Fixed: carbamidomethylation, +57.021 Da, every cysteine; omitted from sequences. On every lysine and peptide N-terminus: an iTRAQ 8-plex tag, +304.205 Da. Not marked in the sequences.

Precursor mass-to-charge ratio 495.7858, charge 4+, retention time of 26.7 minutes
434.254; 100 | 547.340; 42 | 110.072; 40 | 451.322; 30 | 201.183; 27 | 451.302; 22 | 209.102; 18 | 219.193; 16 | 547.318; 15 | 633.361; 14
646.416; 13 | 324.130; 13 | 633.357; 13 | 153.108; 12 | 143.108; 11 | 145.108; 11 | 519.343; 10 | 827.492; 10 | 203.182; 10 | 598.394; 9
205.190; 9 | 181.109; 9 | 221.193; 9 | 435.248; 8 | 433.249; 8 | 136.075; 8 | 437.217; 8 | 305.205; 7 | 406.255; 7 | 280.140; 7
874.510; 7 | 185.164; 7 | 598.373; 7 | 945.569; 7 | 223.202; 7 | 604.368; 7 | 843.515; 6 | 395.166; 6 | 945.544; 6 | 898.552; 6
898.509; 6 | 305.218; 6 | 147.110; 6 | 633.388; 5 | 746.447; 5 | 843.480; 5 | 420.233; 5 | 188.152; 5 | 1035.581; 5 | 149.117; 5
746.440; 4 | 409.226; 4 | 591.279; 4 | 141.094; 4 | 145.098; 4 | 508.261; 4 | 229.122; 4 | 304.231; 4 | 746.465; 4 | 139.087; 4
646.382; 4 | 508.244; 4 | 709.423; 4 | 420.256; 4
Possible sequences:
1. EIVLDAHATQFK: 0.99
Elemental formula: C76[13C]14H146N22[15N]2O25 | Precursor mass error: -8.1 ppm | Share of listed intensity explained: 50% | Cleavages seen: 8 of 11 | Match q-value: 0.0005 | Protein: 1-phosphatidylinositol 4,5-bisphosphate phosphodiesterase (PLCB3, A0ABI8ANY7) | Location: 1063-1074 | Organism: Felis catus | Residues the ladder does not order: L4-D5, H7-A8, T9-Q10
Matched peaks:
434.254	b1
547.340	b2
110.072	imm. H
451.322	y1
209.102	internal AH
646.416	b3
324.130	internal DAH
519.343	a2
827.492	y4
598.394	y2
181.109	internal AH-CO
437.217	internal LDAH
406.255	a1
280.140	internal AHA
874.510	b5
395.166	internal DAHA
945.544	b6
1035.581	y6
709.423	y3-NH3

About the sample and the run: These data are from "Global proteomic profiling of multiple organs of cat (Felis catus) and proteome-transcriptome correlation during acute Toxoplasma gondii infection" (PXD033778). The sample under study is from Felis catus. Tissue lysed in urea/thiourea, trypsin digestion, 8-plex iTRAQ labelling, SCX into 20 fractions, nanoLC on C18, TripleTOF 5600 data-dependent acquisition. Experimental condition: time: 7 days post-infection. Digestion enzyme: trypsin. Tandem mass spectra were obtained on TripleTOF 5600.